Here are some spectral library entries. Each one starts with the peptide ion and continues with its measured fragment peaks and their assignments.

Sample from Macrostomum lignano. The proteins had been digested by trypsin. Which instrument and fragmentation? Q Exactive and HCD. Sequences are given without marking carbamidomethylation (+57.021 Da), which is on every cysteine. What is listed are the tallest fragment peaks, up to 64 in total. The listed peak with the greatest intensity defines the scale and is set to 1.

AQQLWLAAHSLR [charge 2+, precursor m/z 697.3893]
101.072 / 0.438 immonium Q, 102.055 / 0.090, 110.072 / 0.534 immonium H, 115.087 / 0.076, 120.081 / 0.446,
124.087 / 0.103, 129.066 / 0.101, 129.103 / 1.000, 130.087 / 0.164, 136.076 / 0.494,
143.118 / 0.076, 147.113 / 0.211, 155.081 / 0.074, 159.092 / 0.339 immonium W, 166.050 / 0.146,
171.113 / 0.074, 173.128 / 0.083 internal SL-CO, 175.119 / 0.341 y1, 179.049 / 0.073, 183.077 / 0.330 b2-NH3,
183.150 / 0.121, 185.165 / 0.070, 187.108 / 0.070, 187.144 / 0.079, 197.129 / 0.157,
200.103 / 0.782 b2, 200.139 / 0.070, 201.123 / 0.103 internal SL, 203.121 / 0.081, 209.649 / 0.440,
209.662 / 0.220, 214.156 / 0.223 internal QL-CO, 215.139 / 0.113, 217.130 / 0.070, 223.155 / 0.137,
226.119 / 0.117, 228.134 / 0.071, 240.097 / 0.088, 242.150 / 0.264 internal QL, 247.143 / 0.111,
249.159 / 0.087, 251.150 / 0.257, 272.174 / 0.070, 300.169 / 0.111 a3, 311.136 / 0.204 b3-NH3,
328.162 / 0.651 b3, 353.181 / 0.085, 361.197 / 0.071, 362.201 / 0.097, 375.235 / 0.155 y3,
411.202 / 0.073, 441.247 / 0.156 b4, 453.186 / 0.073, 467.260 / 0.082, 512.294 / 0.218 y4,
565.337 / 0.076, 583.333 / 0.295 y5, 589.327 / 0.076 y10-NH3²⁺, 654.369 / 0.550 y6, 717.369 / 0.082,
767.453 / 0.633 y7, 953.532 / 0.608 y8, 1066.618 / 0.253 y9, 1194.675 / 0.148 y10
Probability correct: 0.99